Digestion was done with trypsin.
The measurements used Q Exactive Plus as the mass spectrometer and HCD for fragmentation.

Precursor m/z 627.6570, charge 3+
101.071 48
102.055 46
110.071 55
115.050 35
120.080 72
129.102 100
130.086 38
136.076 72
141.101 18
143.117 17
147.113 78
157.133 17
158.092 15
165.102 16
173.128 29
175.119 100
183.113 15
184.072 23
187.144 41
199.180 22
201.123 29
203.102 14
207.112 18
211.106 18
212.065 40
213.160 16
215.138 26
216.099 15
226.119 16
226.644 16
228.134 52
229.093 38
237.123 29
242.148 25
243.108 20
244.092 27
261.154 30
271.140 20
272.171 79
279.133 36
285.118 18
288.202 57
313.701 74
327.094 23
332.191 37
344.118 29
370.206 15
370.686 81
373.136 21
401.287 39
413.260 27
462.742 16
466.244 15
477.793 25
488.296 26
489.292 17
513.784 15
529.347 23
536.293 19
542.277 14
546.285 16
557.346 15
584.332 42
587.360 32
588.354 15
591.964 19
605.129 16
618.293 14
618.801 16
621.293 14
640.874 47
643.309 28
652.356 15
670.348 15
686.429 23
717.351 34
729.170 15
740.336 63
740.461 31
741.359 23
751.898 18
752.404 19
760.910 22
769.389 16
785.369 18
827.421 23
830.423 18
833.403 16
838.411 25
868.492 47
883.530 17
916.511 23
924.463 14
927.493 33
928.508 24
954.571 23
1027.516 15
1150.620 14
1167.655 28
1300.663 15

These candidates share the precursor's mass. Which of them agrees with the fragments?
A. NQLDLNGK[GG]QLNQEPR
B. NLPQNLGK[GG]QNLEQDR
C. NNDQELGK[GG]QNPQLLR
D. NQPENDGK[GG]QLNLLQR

Answer C: NNDQELGK[GG]QNPQLLR. Matching b and y ions: 4 for A, 3 for B, 11 for C and 3 for D.

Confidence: very strong
Ions assigned: 101.07 is Imm-Q | 102.06 is Imm-E | 158.09 is y1-NH3 | 175.12 is y1 | 212.07 is b2-NH3 | 229.09 is b2 | 288.20 is y2 | 313.70 is y5^2+ | 327.09 is b3-NH3 | 344.12 is b3 | 373.14 is int(DQE) | 401.29 is y3 | 529.35 is y4 | 584.33 is y9^2+ | 640.87 is y10^2+ | 760.91 is y12-NH3^2+ | 868.49 is y7 | 1150.62 is y9-NH3 | 1167.66 is y9